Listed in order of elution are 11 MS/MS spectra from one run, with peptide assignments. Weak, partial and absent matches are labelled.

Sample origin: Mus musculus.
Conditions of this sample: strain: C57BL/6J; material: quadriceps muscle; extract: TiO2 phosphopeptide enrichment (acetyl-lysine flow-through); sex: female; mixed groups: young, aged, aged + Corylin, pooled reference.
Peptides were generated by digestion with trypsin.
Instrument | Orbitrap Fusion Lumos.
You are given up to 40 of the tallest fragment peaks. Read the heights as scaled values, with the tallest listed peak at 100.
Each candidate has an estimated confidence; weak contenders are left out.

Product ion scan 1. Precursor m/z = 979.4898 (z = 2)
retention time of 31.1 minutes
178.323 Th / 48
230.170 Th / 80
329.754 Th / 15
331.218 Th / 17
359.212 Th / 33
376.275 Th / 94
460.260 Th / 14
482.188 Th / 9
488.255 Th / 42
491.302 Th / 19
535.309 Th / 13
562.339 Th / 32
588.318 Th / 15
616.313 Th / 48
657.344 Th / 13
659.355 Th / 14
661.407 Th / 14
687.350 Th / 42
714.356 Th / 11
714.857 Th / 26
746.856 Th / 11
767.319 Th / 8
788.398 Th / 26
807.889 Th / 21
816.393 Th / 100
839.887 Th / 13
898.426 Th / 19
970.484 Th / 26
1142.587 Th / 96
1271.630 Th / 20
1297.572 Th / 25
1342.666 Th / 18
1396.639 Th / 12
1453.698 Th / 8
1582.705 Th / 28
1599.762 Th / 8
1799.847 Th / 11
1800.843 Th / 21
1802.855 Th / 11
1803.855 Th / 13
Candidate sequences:
* (+229.16)-EEQAEPDGT(-18.01)EVADK(+229.16) 0.40
* (+229.16)-EEQAEPD(-18.01)GTEVADK(+229.16) 0.30
* (+229.16)-EEQAEPDGTE(-18.01)VADK(+229.16) 0.15
Peak identities, assuming the first: {"b5": 816.393, "y9": 1142.587, "y1": 376.275, "intact tag": 230.170, "b3": 616.313, "b4": 687.350, "b2": 488.255, "b1": 359.212, "y3": 562.339, "b13": 1582.705, "precursor-18^2": 970.484, "a5": 788.398, "b10": 1297.572, "y10": 1271.630, "y2": 491.302, "y11": 1342.666, "a1": 331.218, "a3": 588.318, "a4": 659.355, "a2": 460.260, "y4": 661.407, "b11": 1396.639, "int. PDGT(-18.01)E": 482.188, "y13": 1599.762, "y12-17": 1453.698}

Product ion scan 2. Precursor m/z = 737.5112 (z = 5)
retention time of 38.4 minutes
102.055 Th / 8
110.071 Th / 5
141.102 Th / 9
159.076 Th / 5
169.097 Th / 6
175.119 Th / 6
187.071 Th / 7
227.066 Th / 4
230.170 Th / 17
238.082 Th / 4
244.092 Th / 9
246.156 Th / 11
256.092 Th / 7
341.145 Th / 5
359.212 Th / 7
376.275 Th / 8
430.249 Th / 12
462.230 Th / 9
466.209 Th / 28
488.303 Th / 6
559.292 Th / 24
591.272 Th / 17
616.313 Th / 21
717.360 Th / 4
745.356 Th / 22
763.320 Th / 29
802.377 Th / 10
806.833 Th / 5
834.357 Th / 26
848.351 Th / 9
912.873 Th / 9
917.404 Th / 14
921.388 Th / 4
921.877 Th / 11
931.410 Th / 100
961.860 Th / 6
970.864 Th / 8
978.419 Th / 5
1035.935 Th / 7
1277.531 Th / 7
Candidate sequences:
* (+229.16)-EAEGEGN(+0.98)T(+79.97)GSDHQSTELDGTQDAIPAGDESEAR 0.80
Peak identities: {"y9": 931.410, "y7": 763.320, "y9^2": 466.209, "y8": 834.357, "b3": 559.292, "b5": 745.356, "b4": 616.313, "intact tag": 230.170, "y5": 591.272, "b7": 917.404, "b2": 430.249, "y2": 246.156, "b6": 802.377, "y4": 462.230, "int. QD": 244.092, "int. PA-28": 141.102, "imm. E": 102.055, "b1": 359.212, "int. EG": 187.071, "y1": 175.119, "b16-17^2": 961.860, "int. PA": 169.097, "imm. H": 110.071, "int. GT": 159.076, "int. PAGD": 341.145, "b16-98^2": 921.388, "a5": 717.360}

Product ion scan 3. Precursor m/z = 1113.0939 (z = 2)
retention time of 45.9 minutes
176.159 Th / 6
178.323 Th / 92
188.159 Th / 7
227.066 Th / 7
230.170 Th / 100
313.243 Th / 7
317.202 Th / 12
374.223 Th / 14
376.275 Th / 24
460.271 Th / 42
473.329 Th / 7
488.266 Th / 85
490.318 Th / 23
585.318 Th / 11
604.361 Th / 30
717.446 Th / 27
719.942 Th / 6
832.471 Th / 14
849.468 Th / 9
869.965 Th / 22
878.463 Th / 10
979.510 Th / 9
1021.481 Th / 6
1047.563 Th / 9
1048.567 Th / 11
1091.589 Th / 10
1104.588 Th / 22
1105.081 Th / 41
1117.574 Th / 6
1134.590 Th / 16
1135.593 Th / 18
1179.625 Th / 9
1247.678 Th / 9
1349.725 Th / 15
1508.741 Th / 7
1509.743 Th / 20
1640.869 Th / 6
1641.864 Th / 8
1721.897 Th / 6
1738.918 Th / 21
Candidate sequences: no peptide assigned

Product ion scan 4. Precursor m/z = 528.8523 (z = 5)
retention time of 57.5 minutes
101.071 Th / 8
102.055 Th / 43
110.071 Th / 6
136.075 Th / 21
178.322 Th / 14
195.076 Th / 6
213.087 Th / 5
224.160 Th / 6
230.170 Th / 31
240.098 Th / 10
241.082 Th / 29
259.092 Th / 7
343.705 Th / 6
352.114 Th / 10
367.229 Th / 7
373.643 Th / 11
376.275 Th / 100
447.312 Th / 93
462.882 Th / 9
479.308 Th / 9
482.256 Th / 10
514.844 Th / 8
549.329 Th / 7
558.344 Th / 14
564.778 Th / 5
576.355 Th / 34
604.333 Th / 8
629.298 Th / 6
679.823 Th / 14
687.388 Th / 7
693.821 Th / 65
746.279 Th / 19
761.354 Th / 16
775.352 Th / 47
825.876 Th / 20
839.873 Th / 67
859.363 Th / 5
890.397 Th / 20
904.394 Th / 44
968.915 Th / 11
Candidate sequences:
* (+229.16)-HDC(+45.99)DLLREQ(+0.98)YEEEQEAK(+229.16) 0.99
Peak identities: {"y1": 376.275, "y2": 447.312, "b11^2": 839.873, "b9^2": 693.821, "b10^2": 775.352, "b12^2": 904.394, "imm. E": 102.055, "y3": 576.355, "intact tag": 230.170, "int. EQ(+0.98)-18": 241.082, "imm. Y": 136.075, "b4": 746.279, "y3-18": 558.344, "b13^2": 968.915, "b4^2": 373.643, "b2": 482.256, "b9^3": 462.882, "imm. Q": 101.071, "int. EQ(+0.98)": 259.092, "y4-17": 687.388, "b1": 367.229, "y2^2": 224.160, "imm. H": 110.071, "b8^2": 629.298, "y4-18^2": 343.705, "b7^2": 564.778, "b5": 859.363}

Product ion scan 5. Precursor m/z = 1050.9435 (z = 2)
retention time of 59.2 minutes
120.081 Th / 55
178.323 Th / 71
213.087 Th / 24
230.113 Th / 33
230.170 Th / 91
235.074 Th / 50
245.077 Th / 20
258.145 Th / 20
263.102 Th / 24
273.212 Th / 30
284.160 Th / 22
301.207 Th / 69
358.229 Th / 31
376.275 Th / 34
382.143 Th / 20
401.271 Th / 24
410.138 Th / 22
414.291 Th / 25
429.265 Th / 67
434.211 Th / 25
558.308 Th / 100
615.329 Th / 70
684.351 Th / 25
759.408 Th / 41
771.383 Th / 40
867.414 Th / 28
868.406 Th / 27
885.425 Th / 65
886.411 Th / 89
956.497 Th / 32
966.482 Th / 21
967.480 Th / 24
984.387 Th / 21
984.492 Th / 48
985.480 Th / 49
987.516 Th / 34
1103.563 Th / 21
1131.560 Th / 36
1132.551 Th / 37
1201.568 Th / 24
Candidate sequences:
* (+229.16)-AGAEGS(+79.97)SNVFSM(+15.99)FDQTQ 0.65
* (+229.16)-AGAEGSS(+79.97)NVFSM(+15.99)FDQTQ 0.30
Peak identities, assuming the first: {"b4": 558.308, "intact tag": 230.170, "b5": 615.329, "b1": 301.207, "b3": 429.265, "b8-98": 885.425, "imm. F": 120.081, "int. SM(+15.99)": 235.074, "b9-98": 984.492, "b7-98": 771.383, "b10-98": 1131.560, "y2-18": 230.113, "b2": 358.229, "a1": 273.212, "b6-98": 684.351, "int. FD": 263.102, "a3": 401.271, "int. M(+15.99)FD": 410.138, "int. FSM(+15.99)": 382.143}

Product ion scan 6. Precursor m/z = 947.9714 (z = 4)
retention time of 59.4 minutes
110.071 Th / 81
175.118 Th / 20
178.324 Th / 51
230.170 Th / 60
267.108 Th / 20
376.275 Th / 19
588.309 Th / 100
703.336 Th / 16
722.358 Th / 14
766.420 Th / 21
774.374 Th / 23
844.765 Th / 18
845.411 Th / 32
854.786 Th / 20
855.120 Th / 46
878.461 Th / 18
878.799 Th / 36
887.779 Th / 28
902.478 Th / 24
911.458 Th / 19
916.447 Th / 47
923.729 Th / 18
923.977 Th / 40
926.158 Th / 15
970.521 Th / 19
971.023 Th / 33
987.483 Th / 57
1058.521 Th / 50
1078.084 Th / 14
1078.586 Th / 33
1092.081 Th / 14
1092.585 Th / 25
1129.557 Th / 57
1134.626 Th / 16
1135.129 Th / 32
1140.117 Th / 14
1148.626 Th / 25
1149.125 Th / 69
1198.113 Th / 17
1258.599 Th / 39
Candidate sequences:
* (+229.16)-SPLRT(+79.97)SLASLRSEQSN(+0.98)GSVLHEAAAAAADSPAGTR 0.85
Peak identities: {"y6": 588.309, "imm. H": 110.071, "intact tag": 230.170, "y11": 987.483, "y13": 1129.557, "y12": 1058.521, "y10": 916.447, "y14": 1258.599, "b16-98^2 M+1": 971.023, "y9": 845.411, "b20-98^2": 1148.626, "b19-98^2 M+1": 1092.585, "y8": 774.374, "int. HE": 267.108, "y1": 175.118, "b16-98^2": 970.521, "y7": 703.336, "b19-98^2": 1092.081}

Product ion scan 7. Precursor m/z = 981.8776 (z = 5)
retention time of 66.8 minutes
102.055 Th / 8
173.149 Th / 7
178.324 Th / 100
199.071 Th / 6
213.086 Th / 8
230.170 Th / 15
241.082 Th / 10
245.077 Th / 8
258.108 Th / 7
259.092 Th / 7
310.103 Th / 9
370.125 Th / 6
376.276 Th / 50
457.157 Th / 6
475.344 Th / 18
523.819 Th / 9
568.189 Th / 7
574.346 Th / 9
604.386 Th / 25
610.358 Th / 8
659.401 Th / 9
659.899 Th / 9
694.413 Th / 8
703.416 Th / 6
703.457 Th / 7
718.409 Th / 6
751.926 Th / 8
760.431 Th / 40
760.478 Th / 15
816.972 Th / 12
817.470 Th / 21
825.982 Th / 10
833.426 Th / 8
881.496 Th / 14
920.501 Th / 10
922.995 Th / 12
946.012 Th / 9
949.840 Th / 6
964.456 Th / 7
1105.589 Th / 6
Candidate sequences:
* (+229.16)-FK(+229.16)VQGEAVSNIQENTQT(+79.97)PTVQEESEEEEVDETGVEVK(+229.16) selected as M+2 0.15
* (+229.16)-FK(+229.16)VQGEAVS(+79.97)NIQEN(+0.98)TQTPTVQEESEEEEVDETGVEVK(+229.16) selected as M+1 0.05
* (+229.16)-FK(+229.16)VQGEAVSNIQENTQTPTVQEES(+79.97)EEEEVDETGVEVK(+229.16) selected as M+2 0.05
* (+229.16)-FK(+229.16)VQGEAVS(+79.97)NIQENTQTPTVQEESEEEEVDETGVEVK(+229.16) selected as M+2 0.05
Peak identities, assuming the first: {"y1": 376.276, "y3": 604.386, "y2": 475.344, "y5": 760.478, "intact tag": 230.170, "b8^2 M+1": 659.899, "b8^2": 659.401, "b6^2": 574.346, "imm. E": 102.055, "y4": 703.457, "int. GEA": 258.108, "y8": 1105.589}

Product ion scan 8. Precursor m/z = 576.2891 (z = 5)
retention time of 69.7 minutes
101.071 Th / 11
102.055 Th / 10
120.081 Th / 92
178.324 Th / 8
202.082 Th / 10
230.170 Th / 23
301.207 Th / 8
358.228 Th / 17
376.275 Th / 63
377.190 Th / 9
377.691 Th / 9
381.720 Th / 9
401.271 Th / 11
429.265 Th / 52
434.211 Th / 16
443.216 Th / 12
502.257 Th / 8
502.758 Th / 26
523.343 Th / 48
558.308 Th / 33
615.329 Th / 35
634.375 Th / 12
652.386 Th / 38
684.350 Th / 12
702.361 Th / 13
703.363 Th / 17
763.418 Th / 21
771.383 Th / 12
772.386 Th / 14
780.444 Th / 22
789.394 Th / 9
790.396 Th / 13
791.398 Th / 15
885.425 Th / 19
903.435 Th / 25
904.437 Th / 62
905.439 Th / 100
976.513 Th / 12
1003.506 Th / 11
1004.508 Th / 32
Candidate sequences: none found

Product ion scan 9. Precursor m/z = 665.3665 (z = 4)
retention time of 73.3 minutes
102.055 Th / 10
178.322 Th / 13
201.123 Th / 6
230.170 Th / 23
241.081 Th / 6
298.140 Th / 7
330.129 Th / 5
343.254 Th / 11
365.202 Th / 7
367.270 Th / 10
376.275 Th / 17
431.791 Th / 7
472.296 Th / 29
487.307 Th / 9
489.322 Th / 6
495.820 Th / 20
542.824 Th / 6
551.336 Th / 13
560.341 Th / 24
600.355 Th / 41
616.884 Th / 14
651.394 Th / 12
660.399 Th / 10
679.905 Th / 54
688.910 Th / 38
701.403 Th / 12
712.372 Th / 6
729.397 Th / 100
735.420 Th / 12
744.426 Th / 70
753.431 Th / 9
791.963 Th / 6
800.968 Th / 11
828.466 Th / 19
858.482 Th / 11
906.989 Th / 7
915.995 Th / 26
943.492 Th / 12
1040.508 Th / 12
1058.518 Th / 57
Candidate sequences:
* (+229.16)-LEQQ(-17.03)VDDLEGSLEQEK(+229.16)K(+229.16) 0.70
Peak identities: {"y9-18^2": 744.426, "y8-18^2": 679.905, "b3": 600.355, "y8^2": 688.910, "b2": 472.296, "y12-18^2": 915.995, "y5^2": 560.341, "intact tag": 230.170, "y4^2": 495.820, "y1": 376.275, "y6^2": 616.884, "y5-18^2": 551.336, "y7-18^2": 651.394, "b7": 1040.508, "b1": 343.254, "y11-18^2": 858.482, "y10-18^2": 800.968, "imm. E": 102.055, "y7^2": 660.399, "y2^2": 367.270, "y4-17^2": 487.307, "y9^2": 753.431, "y3^2": 431.791, "int. SL": 201.123, "int. VDD": 330.129}

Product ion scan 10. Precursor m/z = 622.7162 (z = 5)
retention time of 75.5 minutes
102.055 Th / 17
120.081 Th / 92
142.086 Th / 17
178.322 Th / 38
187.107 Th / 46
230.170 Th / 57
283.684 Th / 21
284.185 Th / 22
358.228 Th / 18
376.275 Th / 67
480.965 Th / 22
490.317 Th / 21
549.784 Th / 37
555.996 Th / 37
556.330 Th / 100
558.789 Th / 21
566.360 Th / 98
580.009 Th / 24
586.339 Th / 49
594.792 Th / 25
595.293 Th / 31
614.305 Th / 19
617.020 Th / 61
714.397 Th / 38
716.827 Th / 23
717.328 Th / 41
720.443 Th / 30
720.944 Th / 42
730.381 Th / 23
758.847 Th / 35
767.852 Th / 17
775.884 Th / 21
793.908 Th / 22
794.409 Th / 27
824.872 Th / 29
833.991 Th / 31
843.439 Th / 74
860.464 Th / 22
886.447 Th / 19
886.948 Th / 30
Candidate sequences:
* (+229.16)-ELEEISERLEEAGGATSAQ(+0.98)IEM(+15.99)NK(+229.16) 0.30
Peak identities: {"y1": 376.275, "intact tag": 230.170, "b14^2 M+1": 886.948, "b11^2 M+1": 794.409, "b4": 730.381, "b11^2": 793.908, "y2": 490.317, "b14^2": 886.447, "imm. E": 102.055}

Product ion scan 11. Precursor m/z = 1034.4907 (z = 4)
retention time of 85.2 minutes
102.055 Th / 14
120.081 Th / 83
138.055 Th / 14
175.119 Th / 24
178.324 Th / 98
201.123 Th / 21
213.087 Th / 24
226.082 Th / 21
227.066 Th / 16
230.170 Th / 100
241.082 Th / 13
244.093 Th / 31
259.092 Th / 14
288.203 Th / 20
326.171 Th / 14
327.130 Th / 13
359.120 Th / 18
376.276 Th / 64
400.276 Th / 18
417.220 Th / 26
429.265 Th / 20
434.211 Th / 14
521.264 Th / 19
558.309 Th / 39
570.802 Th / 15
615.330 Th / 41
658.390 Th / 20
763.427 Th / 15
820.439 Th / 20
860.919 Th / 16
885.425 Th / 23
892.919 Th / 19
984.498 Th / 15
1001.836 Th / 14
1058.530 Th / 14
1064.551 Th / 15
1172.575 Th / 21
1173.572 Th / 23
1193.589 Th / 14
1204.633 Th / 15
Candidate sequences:
* (+229.16)-AGAEGSS(+79.97)NVFSMFDQTQIQEFK(+229.16)EAFTVIDQNR selected as M+2 0.20
* (+229.16)-AGAEGS(+79.97)SNVFSMFDQTQIQEFK(+229.16)EAFTVIDQNR selected as M+2 0.10
* (+229.16)-AGAEGS(+79.97)SNVFSMFDQTQIQEFK(+229.16)EAFTVIDQN(+0.98)R selected as M+1 0.05
* (+229.16)-AGAEGS(+79.97)SNVFSMFDQ(+0.98)TQIQEFK(+229.16)EAFTVIDQNR selected as M+1 0.05
Peak identities, assuming the first: {"intact tag": 230.170, "imm. F": 120.081, "b5": 615.330, "b4": 558.309, "y3": 417.220, "y1": 175.119, "b8-98": 885.425, "b3": 429.265, "b9-98": 984.498, "imm. E": 102.055}